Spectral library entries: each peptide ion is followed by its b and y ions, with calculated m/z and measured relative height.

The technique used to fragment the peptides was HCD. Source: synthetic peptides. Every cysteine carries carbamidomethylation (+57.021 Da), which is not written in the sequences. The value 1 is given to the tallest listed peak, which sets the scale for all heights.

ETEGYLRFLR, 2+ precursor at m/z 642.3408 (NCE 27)
175.119 : 0.67 y1
231.098 : 0.07 b2
288.203 : 0.08 y2
435.271 : 0.09 y3
462.774 : 1.00 y7(2+)
527.296 : 0.10 y8(2+)
577.819 : 0.97 y9(2+)
849.410 : 0.07 b7
1109.563 : 0.49 b9

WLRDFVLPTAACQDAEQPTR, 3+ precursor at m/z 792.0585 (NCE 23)
175.119 : 0.14 y1
373.219 : 0.86 y3
501.278 : 0.29 y4
552.741 : 0.29 y9(2+)
600.332 : 0.14 b10(2+)
630.321 : 0.29 y5
635.851 : 0.14 b11(2+)
701.358 : 0.29 y6
722.828 : 0.86 y13(2+)
779.370 : 0.29 y14(2+)
816.385 : 0.57 y7
817.436 : 0.43 b6
930.520 : 1.00 b7
944.443 : 0.29 y8
1001.478 : 0.43 b17(2+)
1104.474 : 0.43 y9
1175.511 : 0.29 y10

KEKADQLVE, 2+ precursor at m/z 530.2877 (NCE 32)
148.060 : 0.46 y1
247.129 : 0.47 y2
258.145 : 0.06 b2
286.656 : 0.08 b5(2+)
350.685 : 0.05 b6(2+)
407.227 : 0.32 b7(2+)
456.761 : 0.18 b8(2+)
572.304 : 0.15 b5
700.362 : 0.24 b6
802.430 : 0.05 y7
813.446 : 1.00 b7
912.515 : 0.16 b8
931.473 : 0.06 y8

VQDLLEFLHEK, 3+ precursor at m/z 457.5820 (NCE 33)
147.113 : 0.11 y1
207.111 : 0.03 y3(2+)
228.134 : 0.37 b2
263.653 : 0.04 y4(2+)
276.155 : 0.26 y2
337.187 : 0.10 y5(2+)
343.161 : 0.47 b3
401.708 : 0.04 y6(2+)
413.214 : 1.00 y3
456.245 : 0.17 b4
458.250 : 0.24 y7(2+)
514.792 : 0.06 y8(2+)
526.298 : 0.48 y4
569.329 : 0.03 b5
572.306 : 0.08 y9(2+)
636.335 : 0.02 y10(2+)
673.367 : 0.88 y5
698.372 : 0.01 b6
802.409 : 0.93 y6
915.493 : 0.49 y7
1028.578 : 0.09 y8
1143.604 : 0.04 y9

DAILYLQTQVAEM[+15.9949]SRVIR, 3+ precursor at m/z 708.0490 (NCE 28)
175.119 : 0.04 y1
187.071 : 0.13 b2
300.155 : 0.45 b3
413.239 : 0.13 b4
489.263 : 0.03 y8(2+)
538.798 : 0.03 y9(2+)
576.303 : 0.06 b5
602.827 : 0.04 y10(2+)
653.351 : 0.15 y11(2+)
689.387 : 0.06 b6
717.380 : 0.36 y12(2+)
773.922 : 0.56 y13(2+)
855.454 : 1.00 y14(2+)
911.996 : 0.77 y15(2+)
968.538 : 0.11 y16(2+)

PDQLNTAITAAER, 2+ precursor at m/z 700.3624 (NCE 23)
213.087 : 0.24 b2
304.162 : 0.09 y2
341.146 : 1.00 b3
375.199 : 0.17 y3
446.236 : 0.20 y4
454.230 : 0.53 b4
547.283 : 0.59 y5
568.273 : 0.23 b5
594.323 : 0.21 y11(2+)
651.836 : 0.04 y12(2+)
660.367 : 0.39 y6
669.320 : 0.09 b6
731.405 : 0.38 y7
740.357 : 0.09 b7
832.452 : 0.28 y8
853.441 : 0.07 b8
946.495 : 0.49 y9
954.489 : 0.02 b9
1025.526 : 0.01 b10
1059.579 : 0.22 y10
1096.563 : 0.01 b11
1187.638 : 0.08 y11
1225.606 : 0.02 b12
1302.665 : 0.06 y12